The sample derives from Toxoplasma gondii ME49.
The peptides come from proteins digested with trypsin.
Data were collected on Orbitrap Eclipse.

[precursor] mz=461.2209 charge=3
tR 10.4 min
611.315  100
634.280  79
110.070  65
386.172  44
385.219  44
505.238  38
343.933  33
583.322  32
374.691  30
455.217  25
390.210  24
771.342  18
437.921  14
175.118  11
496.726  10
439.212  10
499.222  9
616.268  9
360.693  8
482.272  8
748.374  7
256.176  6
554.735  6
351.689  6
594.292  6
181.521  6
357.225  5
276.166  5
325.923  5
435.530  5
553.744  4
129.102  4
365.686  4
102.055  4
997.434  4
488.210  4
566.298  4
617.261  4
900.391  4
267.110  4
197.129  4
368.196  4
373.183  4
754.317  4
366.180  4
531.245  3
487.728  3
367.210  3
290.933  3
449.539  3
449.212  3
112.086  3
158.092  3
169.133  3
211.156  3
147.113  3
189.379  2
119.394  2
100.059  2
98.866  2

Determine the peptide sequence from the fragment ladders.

Since the precursor at m/z 461.2209 has charge 3+, its neutral mass is 1380.641 Da.

y series | from C-terminus | start H2O + H+ (19.018):
y1 175.118: +156.100 = R
y2 276.166: +101.048 = T
y3 390.210: +114.044 = N
y4 505.238: +115.028 = D
y5 634.280: +129.042 = E
y6 771.342: +137.062 = H
y8 997.434: +226.092 = a gap, perhaps E + P
From the last y ion up to MH+: 384.21 = a gap, left open

b series, read from the N-terminus, starting from a proton (1.007):
b2 256.176: +255.169 = a gap, perhaps R + V
b3 385.219: +129.043 = E
b4 482.272: +97.053 = P
b5 611.315: +129.043 = E
b6 748.374: +137.059 = H

Result: <255.169>EPEHEDNTR, incomplete where a mass is shown.

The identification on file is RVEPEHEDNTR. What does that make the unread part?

255.169 = RV (calculated 255.170)
Peptide mass: 1380.638 Da (calculated).

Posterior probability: 0.99
Peak identities: 102.06 [imm(E)], 110.07 [imm(H)], 112.09 [imm(R-NH3)], 158.09 [y1-NH3+], 175.12 [y1+], 256.18 [b2+], 267.11 [internal EH], 276.17 [y2+], 357.23 [a3+], 365.69 [b6-H2O++], 366.18 [b6-NH3++], 367.21 [b3-H2O+], 368.20 [b3-NH3+], 373.18 [y3-NH3+], 374.69 [b6++], 385.22 [b3+], 386.17 [y6++], 390.21 [y3+], 439.21 [b7++], 455.22 [precursor-H2O+++], 482.27 [b4+], 488.21 [y4-NH3+], 496.73 [b8++], 499.22 [y8++], 505.24 [y4+], 553.74 [b9++], 554.74 [y9-H2O++], 583.32 [a5+], 594.29 [b5-NH3+], 611.32 [b5+], 616.27 [y5-H2O+], 634.28 [y5+], 748.37 [b6+], 754.32 [y6-NH3+], 771.34 [y6+], 997.43 [y8+]